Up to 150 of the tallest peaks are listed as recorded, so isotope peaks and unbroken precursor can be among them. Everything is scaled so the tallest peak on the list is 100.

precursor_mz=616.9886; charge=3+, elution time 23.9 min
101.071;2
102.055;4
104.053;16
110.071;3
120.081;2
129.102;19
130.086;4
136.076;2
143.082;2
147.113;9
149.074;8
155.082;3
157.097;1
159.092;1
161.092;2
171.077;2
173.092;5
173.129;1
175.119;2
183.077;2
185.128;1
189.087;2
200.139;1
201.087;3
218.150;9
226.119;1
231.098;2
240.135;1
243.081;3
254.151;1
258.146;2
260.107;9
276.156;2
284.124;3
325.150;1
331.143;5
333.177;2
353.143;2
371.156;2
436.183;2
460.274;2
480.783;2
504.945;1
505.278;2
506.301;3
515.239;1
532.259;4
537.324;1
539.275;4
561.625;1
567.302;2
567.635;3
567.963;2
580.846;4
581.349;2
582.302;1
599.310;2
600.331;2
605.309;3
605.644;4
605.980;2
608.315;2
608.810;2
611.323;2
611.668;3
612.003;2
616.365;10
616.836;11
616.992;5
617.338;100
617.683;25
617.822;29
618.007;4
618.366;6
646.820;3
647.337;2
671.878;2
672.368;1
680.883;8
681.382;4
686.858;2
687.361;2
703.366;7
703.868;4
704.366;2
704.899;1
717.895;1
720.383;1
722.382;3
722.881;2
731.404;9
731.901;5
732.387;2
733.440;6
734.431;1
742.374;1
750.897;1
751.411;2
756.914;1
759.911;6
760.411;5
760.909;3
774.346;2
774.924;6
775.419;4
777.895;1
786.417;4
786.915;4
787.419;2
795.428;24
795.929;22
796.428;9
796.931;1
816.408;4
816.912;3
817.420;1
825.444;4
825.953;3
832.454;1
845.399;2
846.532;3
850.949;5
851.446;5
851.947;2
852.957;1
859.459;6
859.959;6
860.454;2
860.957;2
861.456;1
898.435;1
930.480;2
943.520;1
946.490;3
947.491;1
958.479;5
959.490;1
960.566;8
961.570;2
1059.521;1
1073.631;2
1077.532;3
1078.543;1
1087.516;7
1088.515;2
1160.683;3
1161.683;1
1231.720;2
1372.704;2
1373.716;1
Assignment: MQALLEKCREWKDAK
Chance of being right: 99%
Modifications: none
Molecular formula: C80H133N23O23S2
Calculated monoisotopic mass: 1847.9386 Da
Precursor error: +2.9 ppm
Share of listed intensity explained: 34%
Backbone bonds with an ion: 9 of 14
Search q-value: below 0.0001
From protein: Peptidase M60 domain-containing protein (Amuc_1514, B2ULE8)
Location: 228-242
Organism: Akkermansia muciniphila
Fragment ions:
- y1, 147.113
- y2, 218.150
- y3, 333.177
- y9++, 582.302
- y10++, 646.820
- y11++, 703.366
- y12++, 759.911
- y13++, 795.428
- y14++, 859.459
- b2, 260.107
- b3, 331.143
- b13++, 816.408
- y1-H2O, 129.102
- y1-NH3, 130.086
- y2-H2O, 200.139
- y12-H2O++, 750.897
- y13-H2O++, 786.417
- y13-NH3++, 786.915
- y14-NH3++, 850.949
- b2-NH3, 243.081
- prec+++, 616.992
- immonium Q, 101.071
- immonium E, 102.055
- immonium M, 104.053
- immonium W, 159.092
- y11++ M+1, 703.868
- y11++ M+2, 704.366
- y12++ M+1, 760.411
- y12++ M+2, 760.909
- y13-NH3++ M+1, 787.419
- y13++ M+1, 795.929
- y13++ M+2, 796.428
- y13++ M+3, 796.931
- b13++ M+1, 816.912
- b13++ M+2, 817.420
- y14-NH3++ M+1, 851.446
- y14-NH3++ M+2, 851.947
- y14++ M+1, 859.959
- y14++ M+2, 860.454
- y14++ M+3, 860.957

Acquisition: Derived from Akkermansia muciniphila ATCC BAA-835. Sample details: strain: MucT (ATCC BAA-835); material: cells; medium: basal medium; treatment: vehicle control; time: 21 h. The protease used was trypsin. Fragmentation was carried out by HCD, with Orbitrap Exploris 480 as the instrument.